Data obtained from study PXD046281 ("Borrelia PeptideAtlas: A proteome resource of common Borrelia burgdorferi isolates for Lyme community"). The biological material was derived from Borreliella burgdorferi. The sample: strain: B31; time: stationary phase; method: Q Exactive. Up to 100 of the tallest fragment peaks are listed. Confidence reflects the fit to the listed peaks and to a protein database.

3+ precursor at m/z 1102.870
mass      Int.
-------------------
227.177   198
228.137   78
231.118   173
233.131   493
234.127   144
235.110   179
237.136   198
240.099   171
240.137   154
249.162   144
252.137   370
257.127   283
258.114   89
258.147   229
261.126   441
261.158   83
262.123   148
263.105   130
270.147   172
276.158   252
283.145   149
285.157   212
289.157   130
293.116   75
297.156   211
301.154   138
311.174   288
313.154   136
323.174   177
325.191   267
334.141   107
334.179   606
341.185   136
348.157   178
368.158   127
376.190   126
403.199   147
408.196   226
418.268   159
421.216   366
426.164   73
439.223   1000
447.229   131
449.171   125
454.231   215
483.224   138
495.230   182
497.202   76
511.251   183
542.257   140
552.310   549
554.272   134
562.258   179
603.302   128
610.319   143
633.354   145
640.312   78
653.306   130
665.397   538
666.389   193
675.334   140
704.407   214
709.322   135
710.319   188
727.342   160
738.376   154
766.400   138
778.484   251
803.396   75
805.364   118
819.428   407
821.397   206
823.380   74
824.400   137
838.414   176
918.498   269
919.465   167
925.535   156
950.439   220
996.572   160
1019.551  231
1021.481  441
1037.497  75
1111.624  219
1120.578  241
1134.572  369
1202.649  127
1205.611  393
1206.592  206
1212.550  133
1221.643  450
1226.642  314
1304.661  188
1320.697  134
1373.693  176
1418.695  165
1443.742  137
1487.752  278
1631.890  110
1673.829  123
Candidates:
1. GYLSPYFSTNKENMSVNFDDAFILIYEK at M+1 (low, 40%)
2. GYLSPYFSTNKEN(deam)MSVNFDDAFILIYEK (very low, 25%)
3. GYLSPYFSTN(deam)KENMSVNFDDAFILIYEK (very low, 20%)
Precursor neutral mass: 3305.588 Da (M+1 peak)
Annotation (first sequence):
  276.158 y2 +EK
  439.223 y3 +Y
  552.310 y4 +I
  665.397 y5 +L
  778.484 y6 +I
  925.535 y7 +F
  996.572 y8 +A
  1111.624 y9 +D
  1226.642 y10 +D
  1373.693 y11 +F
  1487.752 y12 +N
  1673.829 y14 +SV
  334.179 b3 +GYL
  421.216 b4 +S
  258.147 y2-18
  1304.661 y22-17^2
  403.199 b4-18
  283.145 internal SVN-18
  301.154 internal SVN
  334.141 internal DAF
  348.157 internal SPY
  408.196 internal PYF
  447.229 internal DAFI
  449.171 internal FDDA
  495.230 internal SPYF
  710.319 internal PYFSTN
  666.389 y5+i